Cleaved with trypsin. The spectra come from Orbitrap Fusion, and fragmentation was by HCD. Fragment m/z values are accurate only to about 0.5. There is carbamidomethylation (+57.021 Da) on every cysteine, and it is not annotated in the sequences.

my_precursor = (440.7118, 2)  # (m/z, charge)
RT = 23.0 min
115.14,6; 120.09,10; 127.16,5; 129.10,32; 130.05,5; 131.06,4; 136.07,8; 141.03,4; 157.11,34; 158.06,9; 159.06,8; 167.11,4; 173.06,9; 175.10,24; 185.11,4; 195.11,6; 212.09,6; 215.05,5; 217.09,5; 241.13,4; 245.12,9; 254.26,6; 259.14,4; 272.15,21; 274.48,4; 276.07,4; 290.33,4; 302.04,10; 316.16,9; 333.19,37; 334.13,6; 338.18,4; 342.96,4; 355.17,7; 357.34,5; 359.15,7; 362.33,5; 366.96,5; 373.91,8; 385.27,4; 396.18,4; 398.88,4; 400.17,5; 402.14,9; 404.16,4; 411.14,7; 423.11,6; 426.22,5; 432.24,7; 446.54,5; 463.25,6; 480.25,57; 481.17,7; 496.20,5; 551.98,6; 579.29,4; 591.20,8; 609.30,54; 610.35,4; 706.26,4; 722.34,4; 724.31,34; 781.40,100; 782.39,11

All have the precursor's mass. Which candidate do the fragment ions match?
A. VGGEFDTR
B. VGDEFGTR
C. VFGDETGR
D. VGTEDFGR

Answer: B
The b and y ion matches total 9 for A, 12 for B, 4 for C and 6 for D.

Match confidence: confident
Labelled peaks: 175.10 y1; 276.07 y2; 333.19 y3; 480.25 y4; 609.30 y5; 724.31 y6; 781.40 y7; 157.11 b2; 272.15 b3; 706.26 b7; 259.14 y2-NH3; 316.16 y3-NH3; 463.25 y4-NH3; 591.20 y5-H2O; 129.10 a2; 120.09 imm(F); 481.17 y4 isotope; 610.35 y5 isotope; 782.39 y7 isotope